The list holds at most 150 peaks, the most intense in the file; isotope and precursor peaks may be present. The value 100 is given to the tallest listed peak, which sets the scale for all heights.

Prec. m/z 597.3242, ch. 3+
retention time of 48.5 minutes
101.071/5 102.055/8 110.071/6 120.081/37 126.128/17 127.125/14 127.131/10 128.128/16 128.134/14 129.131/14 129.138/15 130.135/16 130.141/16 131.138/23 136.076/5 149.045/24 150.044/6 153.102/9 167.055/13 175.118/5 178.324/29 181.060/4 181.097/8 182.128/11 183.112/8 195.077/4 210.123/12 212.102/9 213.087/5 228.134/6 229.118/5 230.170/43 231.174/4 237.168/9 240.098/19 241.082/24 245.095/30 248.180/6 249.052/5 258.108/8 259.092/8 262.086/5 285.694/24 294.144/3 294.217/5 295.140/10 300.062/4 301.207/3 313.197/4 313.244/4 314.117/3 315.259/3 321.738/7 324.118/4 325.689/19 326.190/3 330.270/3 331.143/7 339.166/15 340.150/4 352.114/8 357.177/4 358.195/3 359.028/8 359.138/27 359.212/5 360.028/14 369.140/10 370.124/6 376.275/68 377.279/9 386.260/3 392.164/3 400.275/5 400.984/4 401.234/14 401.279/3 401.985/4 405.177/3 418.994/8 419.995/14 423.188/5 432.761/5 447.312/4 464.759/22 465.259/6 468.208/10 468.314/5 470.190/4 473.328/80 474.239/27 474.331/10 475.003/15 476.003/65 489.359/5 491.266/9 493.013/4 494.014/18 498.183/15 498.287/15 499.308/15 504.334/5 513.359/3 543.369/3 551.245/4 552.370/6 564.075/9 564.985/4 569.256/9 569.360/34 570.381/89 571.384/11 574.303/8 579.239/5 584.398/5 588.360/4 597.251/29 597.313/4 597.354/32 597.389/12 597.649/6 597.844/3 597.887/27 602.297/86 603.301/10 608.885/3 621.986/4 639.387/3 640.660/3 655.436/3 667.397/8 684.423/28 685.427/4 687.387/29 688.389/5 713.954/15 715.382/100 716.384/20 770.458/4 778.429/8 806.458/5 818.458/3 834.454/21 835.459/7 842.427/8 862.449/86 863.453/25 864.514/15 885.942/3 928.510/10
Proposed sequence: [+229.1629]-EDQIFPM[+15.9949]NPPK[+229.1629]
Chance of being right: 0.99
Error: +1.2 ppm
Backbone bonds with an ion: 9 of 10
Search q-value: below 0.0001
Observed mass: 1788.951 Da
Order not fixed by the main ion series: P6-M7
Annotation: 715.38: b4 | 570.38: y3 | 862.45: b5 | 602.30: b3 | 473.33: y2 | 376.28: y1 | 230.17: whole tag | 120.08: immonium F | 245.10: internal PM[+15.9949] | 687.39: a4 | 684.42: y4 | 474.24: b2 | 359.14: internal PM[+15.9949]N | 863.45: b5 13C | 285.69: y3^2 | 131.14: tag reporter | 464.76: y6^2 | 834.45: a5 | 716.38: b4 13C | 126.13: tag reporter | 130.14: tag reporter | 130.14: tag reporter | 128.13: tag reporter | 129.14: tag reporter | 864.51: y6-CH4SO | 128.13: tag reporter | 127.13: tag reporter | 129.13: tag reporter | 571.38: y3 13C | 603.30: b3 13C | 928.51: y6 | 127.13: tag reporter | 474.33: y2 13C | 377.28: y1 13C | 237.17: y2^2 | 212.10: internal NP | 667.40: y4-NH3 | 574.30: a3 | 102.06: immonium E | 835.46: a5 13C | 552.37: y3-H2O | 465.26: y6^2 13C | 432.76: y6-CH4SO^2 | 101.07: immonium Q | 359.21: b1 | 688.39: a4 13C | 262.09: internal M[+15.9949]N | 357.18: internal DQI | 231.17: whole tag 13C | 685.43: y4 13C | 392.16: internal FPM[+15.9949]

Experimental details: Organism: Mus musculus. Sample details: strain: C57BL/6J; material: quadriceps muscle; extract: TiO2 phosphopeptide enrichment (acetyl-lysine flow-through); sex: male; mixed groups: young, aged, aged + Corylin, pooled reference. Digestion enzyme: trypsin. MS/MS acquired on Orbitrap Fusion Lumos.